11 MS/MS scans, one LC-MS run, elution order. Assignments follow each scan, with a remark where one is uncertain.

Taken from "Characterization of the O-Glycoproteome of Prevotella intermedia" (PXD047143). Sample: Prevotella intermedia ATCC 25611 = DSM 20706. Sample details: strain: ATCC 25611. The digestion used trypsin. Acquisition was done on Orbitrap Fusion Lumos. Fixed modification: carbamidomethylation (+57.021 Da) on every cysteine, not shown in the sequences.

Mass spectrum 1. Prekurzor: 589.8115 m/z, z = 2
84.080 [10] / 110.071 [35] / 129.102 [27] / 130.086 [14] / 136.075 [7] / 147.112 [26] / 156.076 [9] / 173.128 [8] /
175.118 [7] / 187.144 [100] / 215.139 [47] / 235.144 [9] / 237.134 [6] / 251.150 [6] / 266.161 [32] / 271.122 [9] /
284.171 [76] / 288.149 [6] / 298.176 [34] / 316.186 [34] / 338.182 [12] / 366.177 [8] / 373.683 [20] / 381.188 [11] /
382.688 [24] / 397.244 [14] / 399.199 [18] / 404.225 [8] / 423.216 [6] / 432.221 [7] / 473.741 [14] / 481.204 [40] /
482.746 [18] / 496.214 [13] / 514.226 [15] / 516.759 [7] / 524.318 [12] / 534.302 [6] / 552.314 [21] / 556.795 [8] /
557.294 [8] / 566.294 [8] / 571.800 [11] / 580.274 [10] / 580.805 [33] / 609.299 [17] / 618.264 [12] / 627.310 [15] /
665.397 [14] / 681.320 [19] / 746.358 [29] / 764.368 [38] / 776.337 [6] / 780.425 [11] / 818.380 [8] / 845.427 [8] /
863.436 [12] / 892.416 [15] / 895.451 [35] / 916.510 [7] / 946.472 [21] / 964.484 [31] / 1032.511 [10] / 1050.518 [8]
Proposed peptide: TLTVHIDS(fo)HK [strong, 90%]
Interpreted peaks: 84.080 imm(K-NH3), 110.071 imm(H), 129.102 y1-H2O, 130.086 y1-NH3, 147.112 y1, 187.144 a2, 215.139 b2, 237.134 int VH, 251.150 int HI, 266.161 y2-H2O, 284.171 y2, 298.176 b3-H2O, 316.186 b3, 338.182 int TVH, 366.177 int HID, 373.683 y6-H2O(2+), 381.188 y3-H2O, 382.688 y6(2+), 397.244 b4-H2O, 399.199 y3, 423.216 y7-H2O(2+), 432.221 y7(2+), 473.741 y8-H2O(2+), 481.204 int HIDS(fo), 482.746 y8(2+), 496.214 y4-H2O, 514.226 y4, 516.759 b9(2+), 524.318 a5, 534.302 b5-H2O, 552.314 b5, 580.805 precursor-H2O(2+), 609.299 y5-H2O, 627.310 y5, 665.397 b6, 746.358 y6-H2O, 764.368 y6, 780.425 b7, 845.427 y7-H2O, 863.436 y7, 895.451 b8, 946.472 y8-H2O, 964.484 y8, 1032.511 b9

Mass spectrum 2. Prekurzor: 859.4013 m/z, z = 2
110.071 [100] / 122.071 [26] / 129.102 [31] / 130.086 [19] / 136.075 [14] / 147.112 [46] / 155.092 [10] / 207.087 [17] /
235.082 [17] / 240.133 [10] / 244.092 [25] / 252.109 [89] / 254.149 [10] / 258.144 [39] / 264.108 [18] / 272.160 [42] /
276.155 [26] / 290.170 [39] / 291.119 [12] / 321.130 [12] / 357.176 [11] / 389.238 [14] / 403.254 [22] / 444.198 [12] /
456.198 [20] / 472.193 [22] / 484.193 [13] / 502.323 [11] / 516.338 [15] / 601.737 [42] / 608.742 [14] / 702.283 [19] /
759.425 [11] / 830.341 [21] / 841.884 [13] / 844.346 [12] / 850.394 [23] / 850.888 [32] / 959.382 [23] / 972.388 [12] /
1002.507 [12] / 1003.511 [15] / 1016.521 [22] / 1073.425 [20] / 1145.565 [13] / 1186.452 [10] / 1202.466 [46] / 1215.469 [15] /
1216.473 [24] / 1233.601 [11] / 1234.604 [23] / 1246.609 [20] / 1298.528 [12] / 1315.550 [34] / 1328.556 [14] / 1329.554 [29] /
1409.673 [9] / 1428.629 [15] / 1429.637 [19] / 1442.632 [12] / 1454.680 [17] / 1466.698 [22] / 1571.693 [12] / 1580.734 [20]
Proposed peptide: HNGYTEGAENELIE(me)K [strong, 90%]
Interpreted peaks: 110.071 imm(H), 129.102 y1-H2O, 130.086 y1-NH3, 136.075 imm(Y), 147.112 y1, 235.082 b2-NH3, 244.092 int EN, 252.109 b2, 272.160 y2-H2O, 290.170 y2, 291.119 b3-H2O, 357.176 int NEL, 403.254 y3, 444.198 a4, 472.193 b4, 516.338 y4, 601.737 b11(2+), 702.283 b6, 759.425 y6, 830.341 b8, 850.394 precursor-H2O(2+), 850.888 precursor-NH3(2+), 959.382 b9, 1016.521 y9, 1073.425 b10, 1145.565 y10, 1202.466 b11, 1246.609 y11, 1298.528 b12-NH3, 1315.550 b12, 1409.673 y12, 1428.629 b13, 1429.637 b13 iso1, 1466.698 y13, 1571.693 b14, 1580.734 y14

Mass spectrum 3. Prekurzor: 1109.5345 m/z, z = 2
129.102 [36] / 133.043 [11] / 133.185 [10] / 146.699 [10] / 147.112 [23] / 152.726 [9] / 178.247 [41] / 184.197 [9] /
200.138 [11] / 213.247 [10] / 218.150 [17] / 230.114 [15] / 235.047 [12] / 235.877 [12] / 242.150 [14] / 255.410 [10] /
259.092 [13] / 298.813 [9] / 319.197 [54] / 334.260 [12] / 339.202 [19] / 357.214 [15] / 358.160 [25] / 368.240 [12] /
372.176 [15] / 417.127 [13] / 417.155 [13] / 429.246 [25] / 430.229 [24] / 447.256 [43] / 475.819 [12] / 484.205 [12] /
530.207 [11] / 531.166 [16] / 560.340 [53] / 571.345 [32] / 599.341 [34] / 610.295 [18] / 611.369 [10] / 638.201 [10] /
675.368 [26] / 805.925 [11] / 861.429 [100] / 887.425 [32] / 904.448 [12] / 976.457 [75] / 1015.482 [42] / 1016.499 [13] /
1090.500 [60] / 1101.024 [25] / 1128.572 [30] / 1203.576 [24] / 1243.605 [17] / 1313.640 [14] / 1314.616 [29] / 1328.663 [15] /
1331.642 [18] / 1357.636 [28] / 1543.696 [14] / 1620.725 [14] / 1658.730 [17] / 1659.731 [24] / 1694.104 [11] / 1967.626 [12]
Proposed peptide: KVEELCQQLNN(deam)GEDIQTAK [very strong, 98%]
Interpreted peaks: 129.102 y1-H2O, 133.043 imm(C(cam)), 147.112 y1, 200.138 y2-H2O, 218.150 y2, 230.114 int QT, 242.150 int QL, 259.092 int EE, 319.197 y3, 339.202 b3-H2O, 357.214 b3, 358.160 int VEE, 372.176 int EEL, 417.127 int N(deam)GED, 417.155 int CQQ, 429.246 y4-H2O, 430.229 y4-NH3, 447.256 y4, 560.340 y5, 571.345 a5, 599.341 b5, 675.368 y6, 861.429 y8, 887.425 b7, 976.457 y9, 1015.482 b8, 1090.500 y10, 1101.024 precursor-NH3(2+), 1128.572 b9, 1203.576 y11, 1313.640 y12-H2O, 1314.616 y12-NH3, 1331.642 y12, 1357.636 b11, 1543.696 b13, 1658.730 b14, 1659.731 b14 iso1

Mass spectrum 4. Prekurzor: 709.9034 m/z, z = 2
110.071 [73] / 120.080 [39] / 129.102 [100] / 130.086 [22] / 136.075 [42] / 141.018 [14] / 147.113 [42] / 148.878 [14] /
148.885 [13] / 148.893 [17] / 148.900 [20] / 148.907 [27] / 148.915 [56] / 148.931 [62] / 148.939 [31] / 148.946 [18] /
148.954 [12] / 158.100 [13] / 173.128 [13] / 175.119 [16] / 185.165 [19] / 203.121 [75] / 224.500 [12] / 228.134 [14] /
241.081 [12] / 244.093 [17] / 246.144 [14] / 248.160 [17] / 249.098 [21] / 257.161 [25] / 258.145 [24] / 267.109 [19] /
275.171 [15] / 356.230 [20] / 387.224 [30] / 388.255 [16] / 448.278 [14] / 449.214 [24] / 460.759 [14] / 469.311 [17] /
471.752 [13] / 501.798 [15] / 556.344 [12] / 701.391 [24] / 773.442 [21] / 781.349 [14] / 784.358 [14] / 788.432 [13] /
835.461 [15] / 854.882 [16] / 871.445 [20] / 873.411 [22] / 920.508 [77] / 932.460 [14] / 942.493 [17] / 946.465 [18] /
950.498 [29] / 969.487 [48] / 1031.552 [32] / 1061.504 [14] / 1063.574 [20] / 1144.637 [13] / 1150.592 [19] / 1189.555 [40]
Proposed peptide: KGAVIDGFATALQK [very strong, 99%]
Interpreted peaks: 120.080 imm(F), 129.102 y1-H2O, 130.086 y1-NH3, 147.113 y1, 228.134 int GAV, 257.161 b3, 258.145 y2-NH3, 275.171 y2, 356.230 b4, 388.255 y3, 469.311 b5, 471.752 b10-H2O(2+), 701.391 precursor-NH3(2+), 788.432 b8, 835.461 y8, 942.493 b10-H2O, 950.498 y9, 1031.552 b11, 1063.574 y10, 1144.637 b12

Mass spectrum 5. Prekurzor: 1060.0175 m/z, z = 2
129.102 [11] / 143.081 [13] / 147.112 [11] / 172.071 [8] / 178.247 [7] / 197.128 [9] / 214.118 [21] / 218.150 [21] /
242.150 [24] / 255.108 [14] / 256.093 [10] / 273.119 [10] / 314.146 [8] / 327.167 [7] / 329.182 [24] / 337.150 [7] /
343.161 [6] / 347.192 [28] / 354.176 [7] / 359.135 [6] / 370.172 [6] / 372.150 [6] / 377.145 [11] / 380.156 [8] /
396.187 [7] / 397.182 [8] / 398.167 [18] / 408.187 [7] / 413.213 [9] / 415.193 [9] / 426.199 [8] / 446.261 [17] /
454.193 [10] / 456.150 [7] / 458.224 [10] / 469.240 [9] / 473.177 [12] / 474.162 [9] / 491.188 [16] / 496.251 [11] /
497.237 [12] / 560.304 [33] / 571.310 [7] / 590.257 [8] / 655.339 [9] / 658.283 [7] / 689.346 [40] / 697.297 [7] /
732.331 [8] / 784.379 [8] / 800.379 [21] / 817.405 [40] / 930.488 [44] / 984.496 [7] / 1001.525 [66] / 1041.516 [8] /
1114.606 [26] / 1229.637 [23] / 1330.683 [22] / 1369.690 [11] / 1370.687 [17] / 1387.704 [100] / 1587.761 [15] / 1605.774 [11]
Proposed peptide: AAVNGTW(diox)GTDIALQENVEAK [strong, 90%]
Interpreted peaks: 129.102 y1-H2O, 143.081 b2, 147.112 y1, 172.071 int NG, 214.118 int VN, 218.150 y2, 242.150 b3, 255.108 int NGT-H2O, 273.119 int NGT, 329.182 y3-H2O, 343.161 int ENV, 347.192 y3, 359.135 int GTW(diox)-H2O, 372.150 int QEN, 377.145 int GTW(diox), 396.187 b5-NH3, 413.213 b5, 446.261 y4, 491.188 int NGTW(diox), 496.251 b6-H2O, 497.237 b6-NH3, 560.304 y5, 689.346 y6, 732.331 b7, 800.379 y7-NH3, 817.405 y7, 930.488 y8, 984.496 y9-NH3, 1001.525 y9, 1114.606 y10, 1229.637 y11, 1330.683 y12, 1369.690 y13-H2O, 1370.687 y13-NH3, 1387.704 y13, 1587.761 y14-H2O, 1605.774 y14

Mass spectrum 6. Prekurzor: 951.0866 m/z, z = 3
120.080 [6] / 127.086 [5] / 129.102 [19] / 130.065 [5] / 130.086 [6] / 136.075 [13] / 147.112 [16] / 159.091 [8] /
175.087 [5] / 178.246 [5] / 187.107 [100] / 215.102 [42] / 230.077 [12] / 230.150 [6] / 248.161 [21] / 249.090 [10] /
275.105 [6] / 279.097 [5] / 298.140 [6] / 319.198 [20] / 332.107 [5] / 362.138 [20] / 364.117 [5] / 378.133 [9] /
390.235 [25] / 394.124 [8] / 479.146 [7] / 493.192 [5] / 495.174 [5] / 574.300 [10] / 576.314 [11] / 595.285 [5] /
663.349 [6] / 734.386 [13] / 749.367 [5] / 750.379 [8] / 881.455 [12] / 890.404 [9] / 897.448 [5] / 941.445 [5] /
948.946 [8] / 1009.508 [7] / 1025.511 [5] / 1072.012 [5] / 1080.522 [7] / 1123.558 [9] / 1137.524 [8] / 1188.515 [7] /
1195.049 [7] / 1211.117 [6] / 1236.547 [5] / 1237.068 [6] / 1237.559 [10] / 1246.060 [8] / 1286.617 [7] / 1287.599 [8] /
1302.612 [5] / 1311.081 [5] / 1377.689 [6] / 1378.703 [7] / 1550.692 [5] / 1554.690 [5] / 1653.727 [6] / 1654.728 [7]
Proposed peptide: DVM(ox)TDDYVVKDH(ox)DYNQFSAWAATK [weak, 40%]; or DVM(ox)TDDYVVKDHDYNQFSAW(ox)AATK [very weak, 5%]
Too few site-determining ions to place the modification firmly.
Interpreted peaks (first sequence): 120.080 imm(F), 129.102 y1-H2O, 130.086 y1-NH3, 136.075 imm(Y), 147.112 y1, 159.091 imm(W), 187.107 a2, 215.102 b2, 230.150 y2-H2O, 248.161 y2, 249.090 int M(ox)T, 279.097 int DY, 298.140 b3-CH4SO, 319.198 y3, 332.107 int TDD, 362.138 b3, 364.117 int M(ox)TD, 390.235 y4, 394.124 int DDY, 479.146 int M(ox)TDD, 493.192 int DDYV, 495.174 int TDDY, 576.314 y5, 734.386 y7, 881.455 y8, 890.404 y15-H2O(2+), 948.946 y16(2+), 1009.508 y9, 1123.558 y10, 1137.524 y19(2+), 1195.049 y20(2+), 1236.547 y21-H2O(2+), 1286.617 y11, 1554.690 y13

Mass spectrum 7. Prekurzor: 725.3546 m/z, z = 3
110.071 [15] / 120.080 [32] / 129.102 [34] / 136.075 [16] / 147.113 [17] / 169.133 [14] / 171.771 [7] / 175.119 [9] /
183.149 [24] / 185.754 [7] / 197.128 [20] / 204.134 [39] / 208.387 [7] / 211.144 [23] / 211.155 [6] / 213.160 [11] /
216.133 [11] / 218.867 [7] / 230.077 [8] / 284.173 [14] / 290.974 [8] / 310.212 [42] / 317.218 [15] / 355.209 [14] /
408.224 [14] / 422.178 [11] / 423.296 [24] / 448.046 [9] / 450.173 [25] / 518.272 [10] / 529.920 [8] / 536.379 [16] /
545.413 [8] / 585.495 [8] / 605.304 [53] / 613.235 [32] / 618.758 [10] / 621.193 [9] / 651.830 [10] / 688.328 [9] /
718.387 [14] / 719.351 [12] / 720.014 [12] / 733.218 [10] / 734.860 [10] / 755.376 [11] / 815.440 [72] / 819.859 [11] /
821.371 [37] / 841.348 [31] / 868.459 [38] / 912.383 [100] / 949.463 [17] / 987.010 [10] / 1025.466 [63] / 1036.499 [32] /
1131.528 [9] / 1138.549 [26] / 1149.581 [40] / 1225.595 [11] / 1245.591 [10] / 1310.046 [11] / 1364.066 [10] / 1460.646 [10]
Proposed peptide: GN(-nh3)GTHYIDAILSKDEMEIGK [moderate, 70%]
Interpreted peaks: 110.071 imm(H), 129.102 y1-H2O, 136.075 imm(Y), 147.113 y1, 204.134 y2, 216.133 int SK, 317.218 y3, 422.178 a5, 450.173 b5, 613.235 b6, 688.328 y6-H2O, 719.351 precursor-H2O(3+), 734.860 b14(2+), 821.371 y7, 841.348 b8, 912.383 b9, 949.463 y8, 1025.466 b10, 1036.499 y9, 1138.549 b11, 1149.581 y10

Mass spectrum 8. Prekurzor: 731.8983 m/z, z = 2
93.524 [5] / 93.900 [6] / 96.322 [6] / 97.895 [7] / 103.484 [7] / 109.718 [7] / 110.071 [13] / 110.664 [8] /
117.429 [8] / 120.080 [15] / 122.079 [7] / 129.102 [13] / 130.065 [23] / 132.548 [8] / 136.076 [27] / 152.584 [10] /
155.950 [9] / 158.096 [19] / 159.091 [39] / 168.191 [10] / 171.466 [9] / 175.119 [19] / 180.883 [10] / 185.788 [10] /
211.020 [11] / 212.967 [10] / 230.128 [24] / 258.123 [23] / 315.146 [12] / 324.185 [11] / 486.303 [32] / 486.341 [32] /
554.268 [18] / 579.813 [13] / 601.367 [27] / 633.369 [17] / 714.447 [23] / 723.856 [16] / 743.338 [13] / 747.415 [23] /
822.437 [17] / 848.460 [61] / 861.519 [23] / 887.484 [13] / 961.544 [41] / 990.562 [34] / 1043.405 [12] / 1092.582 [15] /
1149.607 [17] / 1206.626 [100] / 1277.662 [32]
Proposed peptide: SNTGLEFIN(deam)VVIR [very strong, 99%]
Interpreted peaks: 120.080 imm(F), 175.119 y1, 486.341 y4, 601.367 y5, 714.447 y6, 861.519 y7, 990.562 y8

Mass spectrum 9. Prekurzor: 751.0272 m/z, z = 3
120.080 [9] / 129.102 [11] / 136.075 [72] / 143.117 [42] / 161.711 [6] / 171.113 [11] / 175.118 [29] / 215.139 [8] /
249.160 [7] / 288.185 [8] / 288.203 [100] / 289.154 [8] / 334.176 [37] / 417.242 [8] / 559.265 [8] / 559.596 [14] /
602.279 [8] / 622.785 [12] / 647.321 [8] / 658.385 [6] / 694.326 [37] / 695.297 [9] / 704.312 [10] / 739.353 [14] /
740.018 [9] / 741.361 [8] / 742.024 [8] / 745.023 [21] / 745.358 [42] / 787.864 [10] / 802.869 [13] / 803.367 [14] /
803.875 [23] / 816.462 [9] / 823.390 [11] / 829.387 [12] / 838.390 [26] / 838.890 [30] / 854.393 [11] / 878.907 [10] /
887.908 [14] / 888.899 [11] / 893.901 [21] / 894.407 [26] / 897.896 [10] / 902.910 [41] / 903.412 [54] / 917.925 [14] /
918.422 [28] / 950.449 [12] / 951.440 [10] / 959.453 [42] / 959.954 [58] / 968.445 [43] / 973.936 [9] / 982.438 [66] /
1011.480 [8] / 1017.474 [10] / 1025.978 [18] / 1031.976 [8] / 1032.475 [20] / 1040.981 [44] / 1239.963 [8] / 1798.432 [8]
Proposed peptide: no peptide assigned

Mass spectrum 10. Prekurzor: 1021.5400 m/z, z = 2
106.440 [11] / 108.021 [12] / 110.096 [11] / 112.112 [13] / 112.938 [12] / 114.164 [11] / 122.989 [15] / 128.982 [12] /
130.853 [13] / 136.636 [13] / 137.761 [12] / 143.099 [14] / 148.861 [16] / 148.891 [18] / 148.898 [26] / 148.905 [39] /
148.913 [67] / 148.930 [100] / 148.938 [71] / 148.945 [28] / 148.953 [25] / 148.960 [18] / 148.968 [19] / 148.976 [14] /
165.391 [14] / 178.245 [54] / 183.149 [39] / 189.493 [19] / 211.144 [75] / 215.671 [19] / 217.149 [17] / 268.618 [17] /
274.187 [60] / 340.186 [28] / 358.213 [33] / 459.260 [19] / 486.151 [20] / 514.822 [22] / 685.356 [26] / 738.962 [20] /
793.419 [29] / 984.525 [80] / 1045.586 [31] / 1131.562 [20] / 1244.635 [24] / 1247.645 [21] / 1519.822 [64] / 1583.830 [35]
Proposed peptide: (+26)-LAFTPEIIM(ox)PSWKPDVR [strong, 85%]
Interpreted peaks: 112.112 a1, 183.149 a2, 211.144 b2, 274.187 y2, 340.186 int PEI, 358.213 b3, 459.260 b4, 685.356 b6, 984.525 y8, 1131.562 y9, 1244.635 y10, 1519.822 y13-CH4SO, 1583.830 y13

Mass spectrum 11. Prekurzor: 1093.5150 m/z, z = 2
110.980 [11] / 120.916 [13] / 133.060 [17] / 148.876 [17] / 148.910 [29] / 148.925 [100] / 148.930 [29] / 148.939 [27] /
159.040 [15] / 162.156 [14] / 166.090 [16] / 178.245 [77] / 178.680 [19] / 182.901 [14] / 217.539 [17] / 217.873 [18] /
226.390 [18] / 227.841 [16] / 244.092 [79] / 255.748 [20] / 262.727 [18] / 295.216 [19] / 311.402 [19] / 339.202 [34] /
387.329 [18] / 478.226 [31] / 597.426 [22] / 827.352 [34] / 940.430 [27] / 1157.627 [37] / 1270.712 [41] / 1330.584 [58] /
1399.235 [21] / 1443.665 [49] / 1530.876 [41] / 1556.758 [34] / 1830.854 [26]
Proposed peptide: DQISDALLDQFLAYDDTSR [strong, 90%]
Interpreted peaks: 244.092 b2, 478.226 y4, 827.352 y7, 940.430 y8, 1330.584 y11, 1443.665 y12, 1556.758 y13